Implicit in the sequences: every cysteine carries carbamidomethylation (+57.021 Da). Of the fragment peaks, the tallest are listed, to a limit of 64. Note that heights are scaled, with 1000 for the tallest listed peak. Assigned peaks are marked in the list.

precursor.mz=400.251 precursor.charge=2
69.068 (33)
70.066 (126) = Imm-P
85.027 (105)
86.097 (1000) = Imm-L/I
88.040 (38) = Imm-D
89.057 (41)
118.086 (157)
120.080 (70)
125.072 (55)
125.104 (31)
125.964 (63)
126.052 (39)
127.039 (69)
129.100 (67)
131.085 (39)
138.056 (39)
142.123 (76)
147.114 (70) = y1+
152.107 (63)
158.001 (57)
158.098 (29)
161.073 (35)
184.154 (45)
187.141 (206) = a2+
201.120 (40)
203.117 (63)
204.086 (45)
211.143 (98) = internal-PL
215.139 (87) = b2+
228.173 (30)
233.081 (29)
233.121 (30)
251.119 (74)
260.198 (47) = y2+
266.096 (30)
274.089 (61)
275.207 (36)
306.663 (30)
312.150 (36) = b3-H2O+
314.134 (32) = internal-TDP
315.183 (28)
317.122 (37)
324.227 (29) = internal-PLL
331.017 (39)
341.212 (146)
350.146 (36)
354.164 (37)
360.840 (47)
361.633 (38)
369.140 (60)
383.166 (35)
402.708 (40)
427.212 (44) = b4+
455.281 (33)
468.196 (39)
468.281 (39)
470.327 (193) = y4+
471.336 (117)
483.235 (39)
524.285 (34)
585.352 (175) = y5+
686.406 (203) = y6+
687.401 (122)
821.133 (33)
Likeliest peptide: ITDPLLK (likely); alternatively LTDPLLK (long shot)
Mass alone cannot separate the I and L versions.

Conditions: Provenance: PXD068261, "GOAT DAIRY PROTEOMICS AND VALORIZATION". Taxon: Capra hircus. Conditions of this sample: strain: Murciano-Granadina; material: mature milk whey; time: full lactation; method: reversed-phase LC-MS/MS, positive mode, Q-TOF. Protease: trypsin.